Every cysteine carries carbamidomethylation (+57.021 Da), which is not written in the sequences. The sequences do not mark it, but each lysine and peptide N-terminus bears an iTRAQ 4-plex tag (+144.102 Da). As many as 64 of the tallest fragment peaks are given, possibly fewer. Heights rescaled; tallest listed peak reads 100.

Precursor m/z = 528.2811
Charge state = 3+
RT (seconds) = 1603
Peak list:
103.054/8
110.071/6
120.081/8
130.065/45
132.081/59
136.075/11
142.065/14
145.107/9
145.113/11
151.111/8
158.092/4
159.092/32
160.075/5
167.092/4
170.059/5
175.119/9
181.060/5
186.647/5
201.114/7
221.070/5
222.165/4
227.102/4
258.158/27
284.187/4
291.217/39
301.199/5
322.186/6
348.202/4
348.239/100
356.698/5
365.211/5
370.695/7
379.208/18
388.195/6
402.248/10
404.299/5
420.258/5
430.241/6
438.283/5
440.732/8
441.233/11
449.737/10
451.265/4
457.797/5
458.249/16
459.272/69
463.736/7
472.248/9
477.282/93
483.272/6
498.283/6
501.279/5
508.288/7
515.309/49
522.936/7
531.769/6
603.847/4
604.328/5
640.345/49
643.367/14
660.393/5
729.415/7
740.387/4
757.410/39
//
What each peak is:
* 136.08 = immonium Y
* 151.11 = b1²⁺
* 159.09 = immonium W
* 258.16 = b3²⁺
* 291.22 = y1
* 322.19 = b4²⁺
* 348.24 = y2
* 370.70 = b5-NH3²⁺
* 379.21 = b5²⁺
* 459.27 = y3-H2O
* 463.74 = b6-NH3²⁺
* 472.25 = b6²⁺
* 477.28 = y3
* 498.28 = b3-NH3
* 515.31 = b3
* 640.35 = y4
* 643.37 = b4
* 729.42 = a5
* 740.39 = b5-NH3
* 757.41 = b5
Match: RVDQNWYEGK, 0.99
Calculated mass: 1581.8143 Da; Mass error: +4.5 ppm; Intensity explained: 61%; Protein's organism: Homo sapiens; Precursor neutral mass: 1581.821 Da; Order not fixed by the main ion series: V2-D3

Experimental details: The sample comes from Homo sapiens. Recorded for this sample: material: brain vessel tissue; groups in itraq mix: control and three intracranial aneurysm subgroups (pooled). The sample was digested using trypsin. Fragmentation by HCD; spectra measured on LTQ Orbitrap.